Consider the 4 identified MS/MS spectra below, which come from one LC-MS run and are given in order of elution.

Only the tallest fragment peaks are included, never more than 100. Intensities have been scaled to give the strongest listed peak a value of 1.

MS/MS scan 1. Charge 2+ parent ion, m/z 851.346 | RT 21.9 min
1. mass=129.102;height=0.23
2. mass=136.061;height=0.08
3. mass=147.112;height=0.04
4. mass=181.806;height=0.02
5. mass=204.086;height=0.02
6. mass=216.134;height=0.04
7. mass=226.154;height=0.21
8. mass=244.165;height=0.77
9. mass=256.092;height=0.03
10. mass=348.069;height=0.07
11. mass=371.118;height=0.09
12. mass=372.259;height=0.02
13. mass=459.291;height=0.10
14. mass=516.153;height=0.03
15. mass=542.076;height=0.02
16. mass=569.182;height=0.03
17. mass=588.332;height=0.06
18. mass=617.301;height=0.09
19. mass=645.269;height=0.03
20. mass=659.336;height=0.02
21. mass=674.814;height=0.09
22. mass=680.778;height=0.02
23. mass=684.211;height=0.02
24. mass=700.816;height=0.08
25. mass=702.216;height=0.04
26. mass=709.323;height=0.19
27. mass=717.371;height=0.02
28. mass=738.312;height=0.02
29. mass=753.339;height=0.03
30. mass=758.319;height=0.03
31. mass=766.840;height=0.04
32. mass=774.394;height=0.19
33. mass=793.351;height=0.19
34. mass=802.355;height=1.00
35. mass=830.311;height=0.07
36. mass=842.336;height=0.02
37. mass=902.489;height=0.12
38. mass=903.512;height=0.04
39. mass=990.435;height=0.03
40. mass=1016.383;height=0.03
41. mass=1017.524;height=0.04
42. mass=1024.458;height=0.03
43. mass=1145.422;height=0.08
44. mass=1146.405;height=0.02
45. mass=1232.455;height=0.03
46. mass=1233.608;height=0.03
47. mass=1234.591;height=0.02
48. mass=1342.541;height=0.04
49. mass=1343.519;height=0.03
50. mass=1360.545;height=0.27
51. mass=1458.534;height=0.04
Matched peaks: 129.102 y(1)-18 | 147.112 y(1) | 216.134 int(SK) | 226.154 y(2)-18 | 244.165 y(2) | 256.092 b(3)-98 | 371.118 b(4)-98 | 372.259 y(3) | 459.291 y(4) | 588.332 y(5) | 617.301 y(11)^2 | 674.814 y(12)^2 | 680.778 b(13)-98^2 | 702.216 b(7)-98 | 709.323 y(13)-98^2 | 717.371 y(6) | 758.319 y(13)^2 | 766.840 y(14)-98^2 | 774.394 y(7) | 802.355 p-98^2 | 830.311 b(8)-98 | 842.336 p-18^2 | 902.489 y(8) | 1016.383 b(10)-98 | 1017.524 y(9) | 1145.422 b(11)-98 | 1232.455 b(12)-98 | 1233.608 y(11) | 1360.545 b(13)-98 | 1458.534 b(13)
Candidate: ADS[Phospho]DSEDKGEESKPK (confidence 0.99)
Modified residues: phosphorylation on S3 | Calculated monoisotopic mass: 1700.6778 Da | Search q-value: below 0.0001 | Precursor neutral mass: 1700.677 Da

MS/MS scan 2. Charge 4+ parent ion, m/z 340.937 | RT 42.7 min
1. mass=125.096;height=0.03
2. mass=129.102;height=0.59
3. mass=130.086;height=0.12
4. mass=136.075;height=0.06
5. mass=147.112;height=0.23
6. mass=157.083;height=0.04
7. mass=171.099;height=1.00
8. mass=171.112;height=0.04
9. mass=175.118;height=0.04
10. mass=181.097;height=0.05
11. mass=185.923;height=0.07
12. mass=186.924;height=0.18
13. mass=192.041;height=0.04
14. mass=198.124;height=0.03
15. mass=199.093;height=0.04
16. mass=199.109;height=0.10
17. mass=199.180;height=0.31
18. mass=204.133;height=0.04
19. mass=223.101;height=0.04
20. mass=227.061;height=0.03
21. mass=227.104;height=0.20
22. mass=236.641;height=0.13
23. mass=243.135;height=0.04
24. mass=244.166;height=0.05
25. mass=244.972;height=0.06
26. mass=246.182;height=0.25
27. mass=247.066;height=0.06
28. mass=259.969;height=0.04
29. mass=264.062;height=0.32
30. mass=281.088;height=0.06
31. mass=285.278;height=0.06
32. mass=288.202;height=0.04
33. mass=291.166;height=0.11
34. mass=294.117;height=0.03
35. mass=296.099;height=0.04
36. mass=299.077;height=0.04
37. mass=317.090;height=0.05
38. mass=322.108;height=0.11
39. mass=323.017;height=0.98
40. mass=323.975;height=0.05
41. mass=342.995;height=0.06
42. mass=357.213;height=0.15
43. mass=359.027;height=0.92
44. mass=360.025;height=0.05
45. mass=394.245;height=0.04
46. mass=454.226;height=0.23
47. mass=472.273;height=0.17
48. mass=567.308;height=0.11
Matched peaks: 129.102 y(1)-18 | 130.086 y(1)-17 | 147.112 y(1) | 198.124 b(2)-98 | 236.641 y(4)^2 | 246.182 y(2) | 296.099 b(2) | 357.213 y(3)-18 | 394.245 b(4)-98 | 472.273 y(4)
Candidate: KS[Phospho]PVKPTAPEVK (confidence 0.85)
Modified residues: phosphorylation on S2 | Calculated monoisotopic mass: 1359.7163 Da | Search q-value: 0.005 | Precursor neutral mass: 1359.719 Da

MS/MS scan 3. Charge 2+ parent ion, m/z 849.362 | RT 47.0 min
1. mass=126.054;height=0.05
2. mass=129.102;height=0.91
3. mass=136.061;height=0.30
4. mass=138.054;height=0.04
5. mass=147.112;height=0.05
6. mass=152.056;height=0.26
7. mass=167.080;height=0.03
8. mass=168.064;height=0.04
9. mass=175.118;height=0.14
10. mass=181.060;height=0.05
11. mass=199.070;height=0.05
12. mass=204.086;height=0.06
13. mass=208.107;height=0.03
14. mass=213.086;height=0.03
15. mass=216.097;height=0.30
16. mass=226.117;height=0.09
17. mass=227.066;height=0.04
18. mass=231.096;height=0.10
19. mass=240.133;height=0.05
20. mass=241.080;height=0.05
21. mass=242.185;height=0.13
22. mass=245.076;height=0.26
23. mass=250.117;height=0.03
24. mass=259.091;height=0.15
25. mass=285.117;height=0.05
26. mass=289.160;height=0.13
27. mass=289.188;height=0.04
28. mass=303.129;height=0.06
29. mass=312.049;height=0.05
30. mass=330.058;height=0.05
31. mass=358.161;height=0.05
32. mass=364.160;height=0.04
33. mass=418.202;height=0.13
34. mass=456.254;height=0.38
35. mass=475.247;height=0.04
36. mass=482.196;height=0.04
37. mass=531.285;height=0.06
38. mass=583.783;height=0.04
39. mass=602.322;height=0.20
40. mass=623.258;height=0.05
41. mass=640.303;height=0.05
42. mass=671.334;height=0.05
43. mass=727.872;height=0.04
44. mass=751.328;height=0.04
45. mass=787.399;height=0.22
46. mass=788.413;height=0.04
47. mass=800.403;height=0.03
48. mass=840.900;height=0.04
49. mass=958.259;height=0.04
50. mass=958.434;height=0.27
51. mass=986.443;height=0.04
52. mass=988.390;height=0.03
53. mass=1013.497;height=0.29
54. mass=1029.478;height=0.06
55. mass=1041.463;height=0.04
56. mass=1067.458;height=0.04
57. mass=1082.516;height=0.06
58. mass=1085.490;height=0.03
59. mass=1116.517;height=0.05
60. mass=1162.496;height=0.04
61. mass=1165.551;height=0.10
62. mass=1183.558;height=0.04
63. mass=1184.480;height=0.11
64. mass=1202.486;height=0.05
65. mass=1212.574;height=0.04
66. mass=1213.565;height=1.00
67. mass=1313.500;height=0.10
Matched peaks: 175.118 y(1) | 199.070 b(2)-17 | 216.097 b(2) | 285.117 b(3)-18 | 289.160 y(2) | 303.129 b(3) | 418.202 y(3) | 531.285 y(4) | 602.322 y(5) | 787.399 y(7) | 1013.497 y(9) | 1082.516 y(10)-98 | 1183.558 y(11)-98
Candidate: SQSNTS[Phospho]PEGQALENR (confidence 0.95)
Modified residues: phosphorylation on S6 | Calculated monoisotopic mass: 1696.7054 Da | Precursor neutral mass: 1696.709 Da

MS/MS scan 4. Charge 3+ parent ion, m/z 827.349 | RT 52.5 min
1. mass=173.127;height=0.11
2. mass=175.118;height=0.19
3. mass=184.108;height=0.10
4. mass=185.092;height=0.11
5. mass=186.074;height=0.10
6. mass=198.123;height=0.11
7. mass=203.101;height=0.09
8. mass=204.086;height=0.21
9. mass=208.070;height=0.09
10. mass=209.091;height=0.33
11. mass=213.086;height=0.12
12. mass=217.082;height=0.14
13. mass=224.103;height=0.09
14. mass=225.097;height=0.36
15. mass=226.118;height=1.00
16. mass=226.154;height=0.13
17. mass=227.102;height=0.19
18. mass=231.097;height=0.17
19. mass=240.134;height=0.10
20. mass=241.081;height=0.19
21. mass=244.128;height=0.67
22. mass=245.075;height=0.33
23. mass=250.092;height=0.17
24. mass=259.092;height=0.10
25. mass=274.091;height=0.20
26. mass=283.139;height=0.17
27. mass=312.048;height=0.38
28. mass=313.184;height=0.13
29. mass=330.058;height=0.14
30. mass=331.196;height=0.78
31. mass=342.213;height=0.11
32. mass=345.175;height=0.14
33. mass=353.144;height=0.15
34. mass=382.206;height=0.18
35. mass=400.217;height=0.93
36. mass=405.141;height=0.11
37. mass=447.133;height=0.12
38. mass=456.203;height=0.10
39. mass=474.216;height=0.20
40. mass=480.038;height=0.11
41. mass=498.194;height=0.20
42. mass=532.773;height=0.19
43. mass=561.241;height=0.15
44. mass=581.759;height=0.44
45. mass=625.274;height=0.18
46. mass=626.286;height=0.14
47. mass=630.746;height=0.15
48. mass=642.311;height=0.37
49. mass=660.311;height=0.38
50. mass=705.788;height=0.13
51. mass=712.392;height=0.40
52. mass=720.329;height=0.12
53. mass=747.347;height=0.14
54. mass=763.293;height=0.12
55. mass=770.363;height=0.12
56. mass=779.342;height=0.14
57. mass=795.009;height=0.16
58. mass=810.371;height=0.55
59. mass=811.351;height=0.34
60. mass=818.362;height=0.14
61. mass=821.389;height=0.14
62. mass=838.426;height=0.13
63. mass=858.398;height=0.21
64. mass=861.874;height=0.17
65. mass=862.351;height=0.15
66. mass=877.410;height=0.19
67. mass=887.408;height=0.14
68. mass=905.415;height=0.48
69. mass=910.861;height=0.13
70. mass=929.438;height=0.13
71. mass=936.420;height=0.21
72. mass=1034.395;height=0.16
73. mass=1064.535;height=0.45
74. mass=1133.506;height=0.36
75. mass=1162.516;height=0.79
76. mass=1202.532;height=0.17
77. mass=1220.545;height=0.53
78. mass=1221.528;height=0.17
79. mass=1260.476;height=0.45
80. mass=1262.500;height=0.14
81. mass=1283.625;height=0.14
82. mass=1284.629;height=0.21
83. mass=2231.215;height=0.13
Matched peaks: 185.092 int(SP) | 203.101 int(TE-28) | 213.086 int(TE-18) | 217.082 int(ES) | 226.118 b(2)-18 | 227.102 b(2)-17 | 231.097 int(TE) | 244.128 b(2) | 313.184 y(3)-18 | 331.196 y(3) | 345.175 b(3) | 400.217 y(4)-98 | 456.203 b(4)-18 | 474.216 b(4) | 498.194 y(4) | 581.759 y(11)-98^2 | 625.274 y(12)-98^2 | 626.286 y(5) | 630.746 y(11)^2 | 642.311 b(6)-18 | 660.311 b(6) | 712.392 y(7)-98 | 810.371 y(7) | 811.351 y(16)-98^2 | 861.874 y(17)-98^2 | 887.408 b(9)-18 | 905.415 b(9) | 910.861 y(17)^2 | 936.420 y(9)-98 | 1034.395 y(9) | 1133.506 b(11) | 1162.516 y(11)-98 | 1202.532 b(12)-18 | 1220.545 b(12) | 1260.476 y(11)
Candidate: DKTESVTSGPMSPEGS[Phospho]PSKS[Phospho]PSK (confidence 0.90); DKTESVTSGPMSPEGS[Phospho]PSKSPS[Phospho]K (confidence 0.05)
The site of the modification is ambiguous.
Modified residues: phosphorylation on S16 and phosphorylation on S20 | Calculated monoisotopic mass: 2479.0227 Da | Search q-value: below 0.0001 | Protein match: Adducin 2 (ADD2, F7CGX1) | Precursor neutral mass: 2479.025 Da

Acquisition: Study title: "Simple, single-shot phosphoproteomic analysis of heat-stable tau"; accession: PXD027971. Species in the dataset: Macaca mulatta and Rattus norvegicus. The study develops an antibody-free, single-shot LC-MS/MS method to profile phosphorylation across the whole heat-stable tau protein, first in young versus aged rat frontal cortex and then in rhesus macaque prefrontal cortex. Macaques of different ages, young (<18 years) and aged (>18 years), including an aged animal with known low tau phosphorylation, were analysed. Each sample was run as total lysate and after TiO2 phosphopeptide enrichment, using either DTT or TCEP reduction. Sample conditions: material: dorsolateral prefrontal cortex; time: 19.5 years of age; age group: aged, low tau phosphorylation; extract: heat-stable fraction, TiO2 phosphopeptide enrichment. Proteolysis: trypsin. Measured on Q Exactive.